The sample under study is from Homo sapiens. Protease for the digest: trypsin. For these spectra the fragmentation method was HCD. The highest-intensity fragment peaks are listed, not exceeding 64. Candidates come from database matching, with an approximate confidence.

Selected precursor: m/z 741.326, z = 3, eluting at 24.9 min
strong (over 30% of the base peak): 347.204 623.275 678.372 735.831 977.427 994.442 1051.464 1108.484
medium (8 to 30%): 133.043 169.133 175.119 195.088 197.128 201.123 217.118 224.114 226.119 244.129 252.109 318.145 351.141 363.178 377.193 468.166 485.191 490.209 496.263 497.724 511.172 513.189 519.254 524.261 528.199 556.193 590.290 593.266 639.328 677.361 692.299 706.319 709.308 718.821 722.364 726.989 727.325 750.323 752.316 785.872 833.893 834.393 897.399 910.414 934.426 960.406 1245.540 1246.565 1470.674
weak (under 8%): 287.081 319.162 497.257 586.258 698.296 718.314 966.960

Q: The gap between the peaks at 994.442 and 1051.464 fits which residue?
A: Delta = 57.022; match: glycine (G) (residue mass 57.021).

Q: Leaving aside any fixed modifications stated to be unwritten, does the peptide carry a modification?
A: Yes, specifically carbamylation on the N-terminus, carbamidomethylation on C2 and carbamidomethylation on C14.

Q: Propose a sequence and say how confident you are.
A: (+43.01)-TC(+57.02)NHPVPQHGGPFC(+57.02)AGDATR (high)

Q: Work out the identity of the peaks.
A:
| m/z | ion |
|---|---|
| 133.043 | immonium C(cam) |
| 169.133 | int. PV-CO |
| 175.119 | y1 |
| 195.088 | int. HG |
| 197.128 | int. PV |
| 224.114 | int. NH-CO |
| 226.119 | int. PQ |
| 252.109 | int. NH |
| 287.081 | b2-H2O |
| 347.204 | y3 |
| 363.178 | int. PQH |
| 497.724 | y9^2+ |
| 519.254 | y5 |
| 528.199 | a4 |
| 556.193 | b4 |
| 586.258 | b10^2+ |
| 590.290 | y6 |
| 623.275 | y12^2+ |
| 727.325 | y14-NH3^2+ |
| 735.831 | y14^2+ |
| 750.323 | y7 |
| 752.316 | b6 |
| 833.893 | y16^2+ |
| 834.393 | y16^2+ M+1 |
| 960.406 | b8-NH3 |
| 977.427 | b8 |
| 994.442 | y9 |
| 1051.464 | y10 |
| 1108.484 | y11 |
| 1245.540 | y12 |

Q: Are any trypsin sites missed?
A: No, none.

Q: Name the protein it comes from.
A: Properdin (CFP, P27918), residues 283 to 302.

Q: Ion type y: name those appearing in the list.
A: y1, y3, y5, y6, y7, y9, y10, y11, y12, y14 and y16.